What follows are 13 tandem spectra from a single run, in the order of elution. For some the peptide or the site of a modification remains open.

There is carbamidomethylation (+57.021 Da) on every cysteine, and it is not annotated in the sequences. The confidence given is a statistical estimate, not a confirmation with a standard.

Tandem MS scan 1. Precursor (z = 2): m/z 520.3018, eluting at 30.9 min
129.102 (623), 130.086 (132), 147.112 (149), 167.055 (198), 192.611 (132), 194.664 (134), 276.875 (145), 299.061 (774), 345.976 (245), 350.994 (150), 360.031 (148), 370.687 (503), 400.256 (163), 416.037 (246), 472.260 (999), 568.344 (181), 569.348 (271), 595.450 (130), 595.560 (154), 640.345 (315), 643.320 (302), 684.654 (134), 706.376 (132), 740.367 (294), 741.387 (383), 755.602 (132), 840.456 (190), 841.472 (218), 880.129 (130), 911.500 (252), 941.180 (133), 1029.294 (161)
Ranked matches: {"KAVTPAPPMK": "99%"}
Mods: none | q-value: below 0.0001 | Measured neutral mass: 1038.589 Da | Residues the ladder does not order: P5-A6, P7-M9
Ions assigned:
129.102 623 y1-18
130.086 132 y1-17
147.112 149 y1
167.055 198 ?
192.611 132 ?
194.664 134 ?
276.875 145 ?
299.061 774 ?
345.976 245 ?
350.994 150 ?
360.031 148 ?
370.687 503 ?
400.256 163 b4
416.037 246 ?
472.260 999 y4
568.344 181 b6
569.348 271 ?
595.450 130 ?
595.560 154 ?
640.345 315 y6
643.320 302 ?
684.654 134 ?
706.376 132 ?
740.367 294 ?
741.387 383 y7
755.602 132 ?
840.456 190 y8
841.472 218 ?
880.129 130 ?
911.500 252 y9
941.180 133 ?
1029.294 161 ?

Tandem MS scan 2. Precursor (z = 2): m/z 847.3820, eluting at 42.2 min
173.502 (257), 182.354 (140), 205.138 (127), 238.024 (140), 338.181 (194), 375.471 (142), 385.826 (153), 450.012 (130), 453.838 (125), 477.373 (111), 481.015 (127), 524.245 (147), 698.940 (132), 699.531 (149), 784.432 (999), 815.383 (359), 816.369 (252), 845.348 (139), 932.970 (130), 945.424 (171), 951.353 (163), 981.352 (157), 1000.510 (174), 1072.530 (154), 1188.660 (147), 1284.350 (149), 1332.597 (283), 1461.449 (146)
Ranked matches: {"M[+15.9949]TIMEQKYEGEYR": "75%", "MTIM[+15.9949]EQKYEGEYR": "15%"}
The doubt is over which residue is modified.
Measured neutral mass: 1692.749 Da
Ions assigned, assuming the first:
173.502 257 ?
182.354 140 ?
205.138 127 ?
238.024 140 ?
338.181 194 y2
375.471 142 ?
385.826 153 ?
450.012 130 ?
453.838 125 ?
477.373 111 ?
481.015 127 ?
524.245 147 y4
698.940 132 ?
699.531 149 ?
784.432 999 ?
815.383 359 prec-64^2
816.369 252 ?
845.348 139 ?
932.970 130 ?
945.424 171 ?
951.353 163 ?
981.352 157 ?
1000.510 174 ?
1072.530 154 ?
1188.660 147 ?
1284.350 149 ?
1332.597 283 y10
1461.449 146 ?

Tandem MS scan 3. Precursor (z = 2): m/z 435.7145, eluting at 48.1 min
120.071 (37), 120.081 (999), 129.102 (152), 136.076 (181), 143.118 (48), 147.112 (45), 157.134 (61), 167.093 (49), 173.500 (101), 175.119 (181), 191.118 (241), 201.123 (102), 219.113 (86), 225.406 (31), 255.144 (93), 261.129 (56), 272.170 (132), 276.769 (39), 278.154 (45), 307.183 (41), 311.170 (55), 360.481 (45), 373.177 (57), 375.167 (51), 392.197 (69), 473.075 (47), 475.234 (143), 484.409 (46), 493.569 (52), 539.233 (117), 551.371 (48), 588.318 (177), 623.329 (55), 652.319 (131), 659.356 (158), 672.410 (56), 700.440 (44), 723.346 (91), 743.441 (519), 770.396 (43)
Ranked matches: {"FALM[+15.9949]NMK": "99%"}
Mods: oxidation on M4 | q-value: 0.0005 | Measured neutral mass: 869.414 Da | Residues the ladder does not order: none
Ions assigned:
120.071 37 ?
120.081 999 imm F
129.102 152 y1-18
136.076 181 ?
143.118 48 ?
147.112 45 y1
157.134 61 ?
167.093 49 ?
173.500 101 ?
175.119 181 ?
191.118 241 a2
201.123 102 ?
219.113 86 b2
225.406 31 ?
255.144 93 ?
261.129 56 y2-17
272.170 132 ?
276.769 39 ?
278.154 45 y2
307.183 41 ?
311.170 55 ?
360.481 45 ?
373.177 57 ?
375.167 51 y3-17
392.197 69 y3
473.075 47 ?
475.234 143 y4-64
484.409 46 ?
493.569 52 ?
539.233 117 y4
551.371 48 ?
588.318 177 y5-64
623.329 55 ?
652.319 131 y5
659.356 158 y6-64
672.410 56 ?
700.440 44 ?
723.346 91 y6
743.441 519 ?
770.396 43 ?

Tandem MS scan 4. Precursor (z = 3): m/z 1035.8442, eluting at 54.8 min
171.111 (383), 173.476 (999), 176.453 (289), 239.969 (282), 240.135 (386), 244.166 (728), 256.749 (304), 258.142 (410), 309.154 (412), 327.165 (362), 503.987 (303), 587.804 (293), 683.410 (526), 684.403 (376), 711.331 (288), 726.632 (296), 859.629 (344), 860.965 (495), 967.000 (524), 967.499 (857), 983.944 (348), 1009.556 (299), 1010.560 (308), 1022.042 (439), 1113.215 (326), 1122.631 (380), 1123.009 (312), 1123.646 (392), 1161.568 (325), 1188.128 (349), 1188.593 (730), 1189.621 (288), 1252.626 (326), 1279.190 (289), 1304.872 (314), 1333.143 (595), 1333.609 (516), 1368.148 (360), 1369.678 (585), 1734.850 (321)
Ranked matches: {"VASLACEGEQQPDTRPEDLPGATPQTLPK": "90%"}
Mods: only the fixed ones | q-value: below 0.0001 | Measured neutral mass: 3104.511 Da | Residues the ladder does not order: V1-A2, A5-C6, E7-Q11, P12-D13, T14-D18, P20-T23, P24-L27, P28-K29
Ions assigned:
171.111 383 b2
173.476 999 ?
176.453 289 ?
239.969 282 ?
240.135 386 b3-18
244.166 728 y2
256.749 304 ?
258.142 410 b3
309.154 412 int(TPQ-18)
327.165 362 int(TPQ)
503.987 303 ?
587.804 293 ?
683.410 526 y6
684.403 376 ?
711.331 288 ?
726.632 296 ?
859.629 344 ?
860.965 495 y16^2
967.000 524 y18^2
967.499 857 y18^2 13C
983.944 348 b18-17^2
1009.556 299 y10
1010.560 308 y10 13C
1022.042 439 y19-18^2
1113.215 326 ?
1122.631 380 y11
1123.009 312 ?
1123.646 392 ?
1161.568 325 ?
1188.128 349 ?
1188.593 730 ?
1189.621 288 ?
1252.626 326 y23^2
1279.190 289 ?
1304.872 314 ?
1333.143 595 ?
1333.609 516 ?
1368.148 360 y25^2
1369.678 585 ?
1734.850 321 ?

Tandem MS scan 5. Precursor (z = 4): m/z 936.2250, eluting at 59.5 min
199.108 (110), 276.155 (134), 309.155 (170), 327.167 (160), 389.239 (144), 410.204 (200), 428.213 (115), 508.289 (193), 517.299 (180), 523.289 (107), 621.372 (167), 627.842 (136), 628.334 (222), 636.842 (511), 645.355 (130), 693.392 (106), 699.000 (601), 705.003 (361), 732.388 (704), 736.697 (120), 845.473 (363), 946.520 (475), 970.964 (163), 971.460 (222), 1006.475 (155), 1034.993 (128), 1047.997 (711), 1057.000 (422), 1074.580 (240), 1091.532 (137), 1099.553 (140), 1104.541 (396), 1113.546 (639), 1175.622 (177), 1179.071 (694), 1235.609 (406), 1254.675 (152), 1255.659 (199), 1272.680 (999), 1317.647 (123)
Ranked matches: {"VISHAISEHVEDAGVHSGDATLMLPTQTISQGAIEK": "99%"}
Mods: none | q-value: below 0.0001 | Measured neutral mass: 3740.871 Da | Residues the ladder does not order: V1-A5, S7-D12, A13-V15, H16-D19, G32-A33, E35-K36
Ions assigned:
199.108 110 int(PT)
276.155 134 y2
309.155 170 int(PTQ-18)
327.167 160 int(PTQ)
389.239 144 y3
410.204 200 ?
428.213 115 int(PTQT)
508.289 193 b5
517.299 180 y5
523.289 107 ?
621.372 167 b6
627.842 136 y12-18^2
628.334 222 y6-17
636.842 511 y12^2
645.355 130 y6
693.392 106 y13^2
699.000 601 ?
705.003 361 b21^3
732.388 704 y7
736.697 120 ?
845.473 363 y8
946.520 475 y9
970.964 163 b19^2
971.460 222 b19^2 13C
1006.475 155 b20^2
1034.993 128 ?
1047.997 711 b21-18^2
1057.000 422 b21^2
1074.580 240 y10
1091.532 137 ?
1099.553 140 y21^2
1104.541 396 b22-18^2
1113.546 639 b22^2
1175.622 177 y11
1179.071 694 b23^2
1235.609 406 b24^2
1254.675 152 y12-18
1255.659 199 y12-17
1272.680 999 y12
1317.647 123 b12

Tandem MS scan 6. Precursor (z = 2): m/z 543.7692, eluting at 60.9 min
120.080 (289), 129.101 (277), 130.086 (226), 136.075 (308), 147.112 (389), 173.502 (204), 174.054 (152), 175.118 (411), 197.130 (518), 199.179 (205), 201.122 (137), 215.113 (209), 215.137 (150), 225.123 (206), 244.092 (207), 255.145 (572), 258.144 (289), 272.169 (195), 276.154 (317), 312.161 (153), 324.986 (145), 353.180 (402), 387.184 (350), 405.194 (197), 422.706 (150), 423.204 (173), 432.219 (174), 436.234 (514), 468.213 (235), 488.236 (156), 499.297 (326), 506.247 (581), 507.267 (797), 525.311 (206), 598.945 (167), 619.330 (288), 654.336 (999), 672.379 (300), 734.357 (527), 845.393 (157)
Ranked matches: {"[-17.0265]-QLQDLTEEK": "99%"}
Mods: cyclisation to pyroglutamate on the N-terminus | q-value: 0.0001 | Measured neutral mass: 1085.524 Da | Residues the ladder does not order: Q1-L2
Ions assigned:
120.080 289 ?
129.101 277 y1-18
130.086 226 y1-17
136.075 308 ?
147.112 389 y1
173.502 204 ?
174.054 152 ?
175.118 411 ?
197.130 518 a2
199.179 205 ?
201.122 137 ?
215.113 209 ?
215.137 150 int(LT)
225.123 206 b2
244.092 207 int(QD)
255.145 572 ?
258.144 289 y2-18
272.169 195 ?
276.154 317 y2
312.161 153 ?
324.986 145 ?
353.180 402 b3
387.184 350 y3-18
405.194 197 y3
422.706 150 y7-18^2
423.204 173 y7-17^2
432.219 174 ?
436.234 514 ?
468.213 235 b4
488.236 156 y4-18
499.297 326 ?
506.247 581 y4
507.267 797 ?
525.311 206 ?
598.945 167 ?
619.330 288 y5
654.336 999 ?
672.379 300 ?
734.357 527 y6
845.393 157 y7-17

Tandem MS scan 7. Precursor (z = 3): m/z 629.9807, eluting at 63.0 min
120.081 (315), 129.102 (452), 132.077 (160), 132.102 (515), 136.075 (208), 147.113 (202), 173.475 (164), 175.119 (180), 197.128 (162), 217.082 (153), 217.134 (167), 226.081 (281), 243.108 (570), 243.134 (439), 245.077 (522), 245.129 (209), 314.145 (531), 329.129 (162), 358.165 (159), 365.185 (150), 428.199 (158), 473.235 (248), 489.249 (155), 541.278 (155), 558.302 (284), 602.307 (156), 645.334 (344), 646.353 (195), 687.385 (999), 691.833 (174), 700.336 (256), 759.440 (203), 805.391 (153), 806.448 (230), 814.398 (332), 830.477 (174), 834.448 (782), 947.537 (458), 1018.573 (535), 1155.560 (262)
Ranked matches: {"KSMAASGNLGHTPFLDEL": "90%"}
Mods: none | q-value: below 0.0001 | Measured neutral mass: 1886.920 Da | Residues the ladder does not order: K1-A5, S6-T12, P13-D16
Ions assigned:
120.081 315 imm F
129.102 452 ?
132.077 160 ?
132.102 515 y1
136.075 208 ?
147.113 202 ?
173.475 164 ?
175.119 180 ?
197.128 162 ?
217.082 153 ?
217.134 167 ?
226.081 281 ?
243.108 570 ?
243.134 439 y2-18
245.077 522 ?
245.129 209 b5^2
314.145 531 ?
329.129 162 ?
358.165 159 y3-18
365.185 150 ?
428.199 158 ?
473.235 248 ?
489.249 155 b5
541.278 155 ?
558.302 284 ?
602.307 156 ?
645.334 344 ?
646.353 195 ?
687.385 999 ?
691.833 174 b14-17^2
700.336 256 ?
759.440 203 ?
805.391 153 b16-18^2
806.448 230 ?
814.398 332 b16^2
830.477 174 ?
834.448 782 ?
947.537 458 ?
1018.573 535 ?
1155.560 262 b12

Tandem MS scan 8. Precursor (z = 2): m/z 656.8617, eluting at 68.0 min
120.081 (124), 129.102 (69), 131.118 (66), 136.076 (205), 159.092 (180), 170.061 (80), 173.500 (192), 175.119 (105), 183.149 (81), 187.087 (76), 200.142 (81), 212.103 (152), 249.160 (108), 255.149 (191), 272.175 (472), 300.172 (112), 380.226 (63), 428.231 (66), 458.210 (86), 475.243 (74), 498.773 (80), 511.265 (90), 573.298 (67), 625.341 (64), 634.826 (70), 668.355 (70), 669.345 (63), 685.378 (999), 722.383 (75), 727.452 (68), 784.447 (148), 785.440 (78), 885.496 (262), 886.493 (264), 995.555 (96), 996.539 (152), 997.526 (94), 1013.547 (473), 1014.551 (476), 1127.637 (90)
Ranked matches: {"WIQTVPIWNR": "99%"}
Mods: none | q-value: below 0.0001 | Measured neutral mass: 1311.709 Da | Residues the ladder does not order: W1-I2, P6-I7, W8-N9
Ions assigned:
120.081 124 ?
129.102 69 ?
131.118 66 ?
136.076 205 ?
159.092 180 imm W
170.061 80 ?
173.500 192 ?
175.119 105 y1
183.149 81 ?
187.087 76 ?
200.142 81 ?
212.103 152 ?
249.160 108 ?
255.149 191 ?
272.175 472 a2
300.172 112 b2
380.226 63 ?
428.231 66 b3
458.210 86 y3-17
475.243 74 y3
498.773 80 y8-17^2
511.265 90 b4-18
573.298 67 ?
625.341 64 ?
634.826 70 ?
668.355 70 y5-17
669.345 63 ?
685.378 999 y5
722.383 75 ?
727.452 68 ?
784.447 148 y6
785.440 78 ?
885.496 262 y7
886.493 264 y7 13C
995.555 96 y8-18
996.539 152 y8-17
997.526 94 ?
1013.547 473 y8
1014.551 476 y8 13C
1127.637 90 ?

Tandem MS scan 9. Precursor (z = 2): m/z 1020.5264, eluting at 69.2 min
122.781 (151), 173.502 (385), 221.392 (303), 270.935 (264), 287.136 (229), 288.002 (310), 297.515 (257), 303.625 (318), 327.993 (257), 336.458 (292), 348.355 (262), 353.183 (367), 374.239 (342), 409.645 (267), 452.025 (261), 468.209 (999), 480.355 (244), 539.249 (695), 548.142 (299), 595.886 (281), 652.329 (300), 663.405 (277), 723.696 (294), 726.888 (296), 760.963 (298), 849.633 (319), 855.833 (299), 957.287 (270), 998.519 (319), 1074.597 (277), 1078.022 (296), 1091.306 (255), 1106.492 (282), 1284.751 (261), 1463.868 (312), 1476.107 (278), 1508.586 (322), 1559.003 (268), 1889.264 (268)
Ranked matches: {"[-17.0265]-QIQDAIDMEKAQQALVQK": "90%"}
Mods: cyclisation to pyroglutamate on the N-terminus | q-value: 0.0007 | Measured neutral mass: 2039.038 Da | Residues the ladder does not order: Q1-Q3, D7-L15, V16-K18
Ions assigned:
122.781 151 ?
173.502 385 ?
221.392 303 ?
270.935 264 ?
287.136 229 ?
288.002 310 ?
297.515 257 ?
303.625 318 ?
327.993 257 ?
336.458 292 ?
348.355 262 ?
353.183 367 b3
374.239 342 y3
409.645 267 ?
452.025 261 ?
468.209 999 b4
480.355 244 ?
539.249 695 b5
548.142 299 ?
595.886 281 ?
652.329 300 b6
663.405 277 ?
723.696 294 ?
726.888 296 ?
760.963 298 ?
849.633 319 ?
855.833 299 ?
957.287 270 ?
998.519 319 ?
1074.597 277 ?
1078.022 296 ?
1091.306 255 ?
1106.492 282 ?
1284.751 261 ?
1463.868 312 ?
1476.107 278 ?
1508.586 322 ?
1559.003 268 ?
1889.264 268 ?

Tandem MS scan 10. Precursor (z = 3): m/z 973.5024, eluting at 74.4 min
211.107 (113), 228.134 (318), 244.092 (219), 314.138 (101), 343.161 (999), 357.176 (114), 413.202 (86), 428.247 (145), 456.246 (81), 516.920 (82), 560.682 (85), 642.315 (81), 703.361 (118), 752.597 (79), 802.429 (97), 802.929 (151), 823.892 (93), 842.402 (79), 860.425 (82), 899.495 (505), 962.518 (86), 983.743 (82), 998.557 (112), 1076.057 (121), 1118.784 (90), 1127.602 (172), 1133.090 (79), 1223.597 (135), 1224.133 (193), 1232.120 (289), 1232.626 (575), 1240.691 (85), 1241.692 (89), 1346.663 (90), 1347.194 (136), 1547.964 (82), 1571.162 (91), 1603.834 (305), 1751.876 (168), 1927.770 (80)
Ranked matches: {"VQDLPTDVQTAFPHELEVPVLSEAQR": "90%"}
Mods: none | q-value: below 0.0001 | Measured neutral mass: 2917.485 Da | Residues the ladder does not order: V1-Q2, P5-T6, D7-F12, P13-E15, L21-R26
Ions assigned:
211.107 113 b2-17
228.134 318 b2
244.092 219 int(QD)
314.138 101 ?
343.161 999 b3
357.176 114 int(QDL)
413.202 86 int(PTDV)
428.247 145 a4
456.246 81 b4
516.920 82 ?
560.682 85 ?
642.315 81 ?
703.361 118 y6
752.597 79 ?
802.429 97 y7
802.929 151 ?
823.892 93 ?
842.402 79 ?
860.425 82 ?
899.495 505 y8
962.518 86 ?
983.743 82 ?
998.557 112 y9
1076.057 121 ?
1118.784 90 ?
1127.602 172 y10
1133.090 79 y20^2
1223.597 135 y22-17^2
1224.133 193 ?
1232.120 289 y22^2
1232.626 575 y22^2 13C
1240.691 85 y11
1241.692 89 y11 13C
1346.663 90 ?
1347.194 136 ?
1547.964 82 ?
1571.162 91 ?
1603.834 305 y14
1751.876 168 ?
1927.770 80 ?

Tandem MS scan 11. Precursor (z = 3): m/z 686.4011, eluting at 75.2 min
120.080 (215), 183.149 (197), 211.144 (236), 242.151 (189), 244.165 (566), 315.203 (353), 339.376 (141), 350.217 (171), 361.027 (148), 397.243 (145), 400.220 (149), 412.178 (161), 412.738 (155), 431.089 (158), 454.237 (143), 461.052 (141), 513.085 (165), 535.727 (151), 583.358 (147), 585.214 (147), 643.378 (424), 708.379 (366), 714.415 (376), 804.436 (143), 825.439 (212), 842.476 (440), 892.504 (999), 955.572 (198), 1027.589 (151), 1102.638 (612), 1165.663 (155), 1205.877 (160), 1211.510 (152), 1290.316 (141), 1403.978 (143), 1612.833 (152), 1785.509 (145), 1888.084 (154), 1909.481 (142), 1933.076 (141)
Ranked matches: {"LVHPNFIAPLLQASAAVAPK": "90%"}
Mods: none | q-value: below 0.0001 | Measured neutral mass: 2056.181 Da | Residues the ladder does not order: L1-H3, P4-F6, I7-A8, P9-L10, S14-V17, P19-K20
Ions assigned:
120.080 215 imm F
183.149 197 int(PL-28)
211.144 236 int(PL)
242.151 189 int(LQ)
244.165 566 y2
315.203 353 y3
339.376 141 ?
350.217 171 b3
361.027 148 ?
397.243 145 y4-17
400.220 149 int(LQAS)
412.178 161 ?
412.738 155 y9-18^2
431.089 158 ?
454.237 143 ?
461.052 141 ?
513.085 165 ?
535.727 151 ?
583.358 147 y12^2
585.214 147 ?
643.378 424 y7
708.379 366 b6
714.415 376 y8
804.436 143 b7-17
825.439 212 y9-17
842.476 440 y9
892.504 999 b8
955.572 198 y10
1027.589 151 ?
1102.638 612 b10
1165.663 155 ?
1205.877 160 ?
1211.510 152 ?
1290.316 141 ?
1403.978 143 ?
1612.833 152 ?
1785.509 145 ?
1888.084 154 ?
1909.481 142 ?
1933.076 141 ?

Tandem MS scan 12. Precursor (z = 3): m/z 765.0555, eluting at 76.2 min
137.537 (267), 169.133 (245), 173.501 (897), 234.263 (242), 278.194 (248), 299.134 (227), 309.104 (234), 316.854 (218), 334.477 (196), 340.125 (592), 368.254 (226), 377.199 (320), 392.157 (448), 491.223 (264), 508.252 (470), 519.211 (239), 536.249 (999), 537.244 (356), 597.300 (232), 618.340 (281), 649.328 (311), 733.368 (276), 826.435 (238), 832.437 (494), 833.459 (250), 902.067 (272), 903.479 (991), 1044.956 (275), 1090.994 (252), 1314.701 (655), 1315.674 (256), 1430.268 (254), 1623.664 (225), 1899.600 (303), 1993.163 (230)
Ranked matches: {"[-17.0265]-QGNGPVLVCAPSNIAVDQLTEK": "90%"}
Mods: cyclisation to pyroglutamate on the N-terminus | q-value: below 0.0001 | Measured neutral mass: 2292.145 Da | Residues the ladder does not order: Q1-G4, P5-V6, V8-A10, P11-I14, Q18-L19, T20-K22
Ions assigned:
137.537 267 ?
169.133 245 ?
173.501 897 ?
234.263 242 ?
278.194 248 ?
299.134 227 int(PSN)
309.104 234 ?
316.854 218 ?
334.477 196 ?
340.125 592 b4
368.254 226 ?
377.199 320 y3
392.157 448 ?
491.223 264 ?
508.252 470 a6
519.211 239 b6-17
536.249 999 b6
537.244 356 ?
597.300 232 ?
618.340 281 y5
649.328 311 b7
733.368 276 y6
826.435 238 ?
832.437 494 y7
833.459 250 ?
902.067 272 ?
903.479 991 y8
1044.956 275 ?
1090.994 252 ?
1314.701 655 y12
1315.674 256 ?
1430.268 254 ?
1623.664 225 ?
1899.600 303 ?
1993.163 230 ?

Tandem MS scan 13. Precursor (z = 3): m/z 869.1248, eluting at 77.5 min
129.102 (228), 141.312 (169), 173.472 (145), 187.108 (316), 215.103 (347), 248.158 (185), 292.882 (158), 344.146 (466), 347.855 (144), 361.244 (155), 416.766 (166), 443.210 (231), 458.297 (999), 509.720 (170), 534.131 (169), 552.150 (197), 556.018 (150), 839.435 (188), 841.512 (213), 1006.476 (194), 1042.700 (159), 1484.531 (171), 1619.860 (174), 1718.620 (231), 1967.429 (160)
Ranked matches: {"DVEVLEGKPIYVDCFGNLVPLTK": "90%"}
Mods: only the fixed ones | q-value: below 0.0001 | Measured neutral mass: 2604.353 Da | Residues the ladder does not order: D1-V2, L5-F15, G16-V19, T22-K23
Ions assigned:
129.102 228 y1-18
141.312 169 ?
173.472 145 ?
187.108 316 a2
215.103 347 b2
248.158 185 y2
292.882 158 ?
344.146 466 b3
347.855 144 ?
361.244 155 y3
416.766 166 ?
443.210 231 b4
458.297 999 y4
509.720 170 ?
534.131 169 ?
552.150 197 ?
556.018 150 ?
839.435 188 ?
841.512 213 y8
1006.476 194 ?
1042.700 159 ?
1484.531 171 ?
1619.860 174 ?
1718.620 231 ?
1967.429 160 ?

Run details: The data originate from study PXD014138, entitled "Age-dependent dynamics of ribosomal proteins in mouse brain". The analysed material came from Mus musculus. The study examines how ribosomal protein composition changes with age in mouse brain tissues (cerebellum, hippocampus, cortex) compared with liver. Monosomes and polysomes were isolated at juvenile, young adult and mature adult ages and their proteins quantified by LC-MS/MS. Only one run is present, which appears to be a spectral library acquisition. Conditions of this sample: strain: CD-1 IGS. Proteins were subjected to digestion with trypsin. Mass spectrometer: Orbitrap Fusion.